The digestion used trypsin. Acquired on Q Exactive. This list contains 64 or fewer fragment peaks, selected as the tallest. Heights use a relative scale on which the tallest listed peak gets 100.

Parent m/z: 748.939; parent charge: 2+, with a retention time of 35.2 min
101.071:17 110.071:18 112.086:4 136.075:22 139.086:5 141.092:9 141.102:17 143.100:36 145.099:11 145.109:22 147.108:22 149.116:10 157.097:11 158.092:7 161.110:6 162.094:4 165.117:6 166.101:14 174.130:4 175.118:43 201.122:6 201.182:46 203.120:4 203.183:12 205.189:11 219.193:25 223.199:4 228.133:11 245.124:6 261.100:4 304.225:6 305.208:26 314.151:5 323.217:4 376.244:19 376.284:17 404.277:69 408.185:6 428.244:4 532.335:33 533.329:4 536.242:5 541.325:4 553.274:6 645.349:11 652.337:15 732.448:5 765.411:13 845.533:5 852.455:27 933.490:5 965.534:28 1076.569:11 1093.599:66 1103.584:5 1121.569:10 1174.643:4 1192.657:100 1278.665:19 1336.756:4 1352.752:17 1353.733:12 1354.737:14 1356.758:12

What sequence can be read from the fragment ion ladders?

Taking the precursor at m/z 748.939 with its charge of 2+, we get a neutral mass of 1495.863 Da.

The y ladder begins at 19.018 (water plus a proton) and is read from the C-terminus:
y1 175.118: +156.100 = R
y? 553.274: +378.156 = a gap of unknown composition
y? 652.337: +99.063 = V
y? 765.411: +113.074 = L/I
y? 852.455: +87.044 = S
y? 965.534: +113.079 = L/I
y? 1093.599: +128.065 = Q
Step from the last y ion to MH+: 403.27 = V with the terminal +304.21

From the N-terminus, the b series, with one proton (1.007) as its origin:
b1 404.277: +403.270 = V with the terminal +304.21
b2 532.335: +128.058 = Q
b4 732.448: +200.113 = a gap (could be L/I + S, or T + V, in either order)
b5 845.533: +113.085 = L/I

What the steps support is [iTRAQ8plex]-VQLSLV[gap 378.156]R; they leave the rest open. Mass does not tell L from I, so L stands for either.

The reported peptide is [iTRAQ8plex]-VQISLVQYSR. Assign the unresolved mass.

Gap 378.156 -> QYS (378.154)
Whole peptide: calculated 1495.867 Da, measured 1495.863.

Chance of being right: 99%
Explained peaks: imm. Q (101.071) | imm. R-NH3 (112.086) | imm. Y (136.075) | y1-NH3+ (158.092) | y1+ (175.118) | y2-NH3+ (245.124) | whole tag (305.208) | a1+ (376.284) | b1+ (404.277) | y3-NH3+ (408.185) | int. SLVQ (428.244) | b2+ (532.335) | y4-NH3+ (536.242) | y4+ (553.274) | y5+ (652.337) | b4+ (732.448) | y6+ (765.411) | b5+ (845.533) | y7+ (852.455) | y8+ (965.534) | y9-NH3+ (1076.569) | y9+ (1093.599)